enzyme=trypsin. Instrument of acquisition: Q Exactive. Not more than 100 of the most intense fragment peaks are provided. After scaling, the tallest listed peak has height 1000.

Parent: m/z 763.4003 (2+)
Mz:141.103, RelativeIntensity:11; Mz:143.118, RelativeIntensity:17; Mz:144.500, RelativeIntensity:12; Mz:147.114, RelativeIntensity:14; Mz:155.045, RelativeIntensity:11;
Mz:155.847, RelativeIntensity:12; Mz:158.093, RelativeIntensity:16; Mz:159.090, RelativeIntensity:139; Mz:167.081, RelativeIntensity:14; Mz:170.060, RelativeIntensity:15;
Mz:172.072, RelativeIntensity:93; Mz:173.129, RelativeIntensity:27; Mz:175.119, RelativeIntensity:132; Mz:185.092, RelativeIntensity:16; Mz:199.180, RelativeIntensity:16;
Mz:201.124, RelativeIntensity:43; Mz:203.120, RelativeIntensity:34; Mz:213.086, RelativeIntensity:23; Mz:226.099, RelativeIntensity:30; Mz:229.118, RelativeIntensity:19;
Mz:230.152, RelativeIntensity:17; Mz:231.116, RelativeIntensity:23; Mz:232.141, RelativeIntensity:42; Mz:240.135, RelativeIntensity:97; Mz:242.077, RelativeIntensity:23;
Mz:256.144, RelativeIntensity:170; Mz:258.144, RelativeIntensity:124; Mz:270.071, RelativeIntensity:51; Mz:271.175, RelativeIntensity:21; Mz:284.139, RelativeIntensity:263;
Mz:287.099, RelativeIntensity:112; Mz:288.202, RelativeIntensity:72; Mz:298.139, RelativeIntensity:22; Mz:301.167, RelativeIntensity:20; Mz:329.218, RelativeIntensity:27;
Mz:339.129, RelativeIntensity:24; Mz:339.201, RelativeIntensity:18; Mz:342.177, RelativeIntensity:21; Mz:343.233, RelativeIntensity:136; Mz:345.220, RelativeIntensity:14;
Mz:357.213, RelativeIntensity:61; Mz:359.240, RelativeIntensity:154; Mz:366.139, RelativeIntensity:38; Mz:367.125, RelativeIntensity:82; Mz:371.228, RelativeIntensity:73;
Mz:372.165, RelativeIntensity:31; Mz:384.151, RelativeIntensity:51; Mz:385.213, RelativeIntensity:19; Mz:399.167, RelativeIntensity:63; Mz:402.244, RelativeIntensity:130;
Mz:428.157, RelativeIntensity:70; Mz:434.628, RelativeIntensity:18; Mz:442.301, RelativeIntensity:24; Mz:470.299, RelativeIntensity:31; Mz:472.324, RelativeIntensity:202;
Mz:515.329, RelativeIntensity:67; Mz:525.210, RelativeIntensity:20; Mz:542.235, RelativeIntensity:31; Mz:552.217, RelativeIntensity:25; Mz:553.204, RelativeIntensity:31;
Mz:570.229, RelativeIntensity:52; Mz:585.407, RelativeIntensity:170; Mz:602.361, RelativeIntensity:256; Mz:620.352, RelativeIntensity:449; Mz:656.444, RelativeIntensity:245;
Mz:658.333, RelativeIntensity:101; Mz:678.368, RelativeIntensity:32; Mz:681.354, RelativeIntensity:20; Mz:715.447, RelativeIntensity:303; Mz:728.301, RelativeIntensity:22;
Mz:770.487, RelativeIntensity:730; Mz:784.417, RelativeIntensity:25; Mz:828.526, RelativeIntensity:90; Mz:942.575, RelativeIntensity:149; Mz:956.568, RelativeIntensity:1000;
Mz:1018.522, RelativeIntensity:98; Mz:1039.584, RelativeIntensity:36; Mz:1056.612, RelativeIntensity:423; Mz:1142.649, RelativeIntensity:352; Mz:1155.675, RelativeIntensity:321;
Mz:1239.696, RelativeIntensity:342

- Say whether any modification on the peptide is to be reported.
  No, there is none to report.

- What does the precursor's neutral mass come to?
  Applying (m/z − 1.00728) × 2 yields 1524.786 Da.

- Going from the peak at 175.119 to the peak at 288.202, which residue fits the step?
  The step is 113.083; leucine or isoleucine (L/I) has residue mass 113.084 and matches it.

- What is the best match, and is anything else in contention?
  * GNDPWWNAILAIR [0.99]

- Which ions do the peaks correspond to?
  956.568 -> y8, 770.487 -> y7, 620.352 -> y10^2+, 1142.649 -> y9, 1239.696 -> y10, 284.139 -> int PW, 656.444 -> y6, 472.324 -> y4, 256.144 -> int PW-28, 585.407 -> y5, 359.240 -> y3, 159.090 -> imm. W, 175.119 -> y1, 287.099 -> b3, 172.072 -> b2, 367.125 -> b4-17, 288.202 -> y2, 399.167 -> int DPW, 570.229 -> b5, 384.151 -> b4, 270.071 -> b3-17, 366.139 -> b4-18, 542.235 -> a5, 372.165 -> int WNA, 553.204 -> b5-17, 552.217 -> b5-18, 213.086 -> int DP, 271.175 -> y2-17, 158.093 -> y1-17, 185.092 -> int DP-28, 155.045 -> b2-17
Probably co-isolated: LSGLVNNLISIGLGR, 2+, precursor 763.45. Ions: 201.124 -> b2, 232.141 -> y2, 258.144 -> b3, 371.228 -> b4, 402.244 -> y4, 470.299 -> b5, 515.329 -> y5, 602.361 -> y6, 715.447 -> y7, 828.526 -> y8, 942.575 -> y9, 1056.612 -> y10